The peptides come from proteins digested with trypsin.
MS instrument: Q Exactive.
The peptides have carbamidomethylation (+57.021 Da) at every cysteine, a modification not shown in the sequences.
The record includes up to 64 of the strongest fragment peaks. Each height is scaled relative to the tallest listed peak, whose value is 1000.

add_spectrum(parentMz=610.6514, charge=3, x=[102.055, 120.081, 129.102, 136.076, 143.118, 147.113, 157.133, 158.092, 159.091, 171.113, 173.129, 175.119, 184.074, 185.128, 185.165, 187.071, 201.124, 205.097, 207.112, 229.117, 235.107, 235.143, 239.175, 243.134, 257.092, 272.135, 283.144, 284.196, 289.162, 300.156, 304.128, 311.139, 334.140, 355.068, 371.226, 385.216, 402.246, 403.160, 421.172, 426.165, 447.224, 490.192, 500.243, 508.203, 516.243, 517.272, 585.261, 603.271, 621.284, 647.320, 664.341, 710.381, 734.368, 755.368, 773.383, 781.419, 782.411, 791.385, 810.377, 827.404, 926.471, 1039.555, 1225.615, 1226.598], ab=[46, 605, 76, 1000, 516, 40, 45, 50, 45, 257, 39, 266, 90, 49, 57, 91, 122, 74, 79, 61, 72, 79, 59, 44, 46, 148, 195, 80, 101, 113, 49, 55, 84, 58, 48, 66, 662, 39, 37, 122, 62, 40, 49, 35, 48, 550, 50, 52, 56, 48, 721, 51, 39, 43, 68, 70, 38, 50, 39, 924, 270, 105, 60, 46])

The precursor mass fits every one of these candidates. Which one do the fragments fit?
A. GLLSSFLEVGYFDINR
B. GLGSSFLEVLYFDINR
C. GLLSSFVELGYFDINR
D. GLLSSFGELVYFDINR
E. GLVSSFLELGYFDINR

Option: D; peptide: GLLSSFGELVYFDINR.

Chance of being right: 99%
Fragment assignments: 102.055 (immonium E); 120.081 (immonium F); 136.076 (immonium Y); 143.118 (a2+); 158.092 (y1-NH3+); 171.113 (b2+); 173.129 (internal-LS-CO); 175.119 (y1+); 187.071 (internal-GE); 201.124 (internal-LS); 205.097 (internal-FG); 207.112 (internal-SF-CO); 229.117 (internal-DI); 235.107 (internal-SF); 243.134 (internal-EL); 272.135 (y2-NH3+); 283.144 (internal-YF-CO); 284.196 (b3+); 289.162 (y2+); 300.156 (internal-GEL); 311.139 (internal-YF); 334.140 (internal-FGE); 371.226 (b4+); 385.216 (y3-NH3+); 402.246 (y3+); 421.172 (internal-SFGE); 426.165 (internal-YFD); 447.224 (internal-FGEL); 500.243 (y4-NH3+); 517.272 (y4+); 647.320 (y5-NH3+); 664.341 (y5+); 773.383 (b8-H2O+); 791.385 (b8+); 810.377 (y6-NH3+); 827.404 (y6+); 926.471 (y7+); 1039.555 (y8+); 1225.615 (y10+)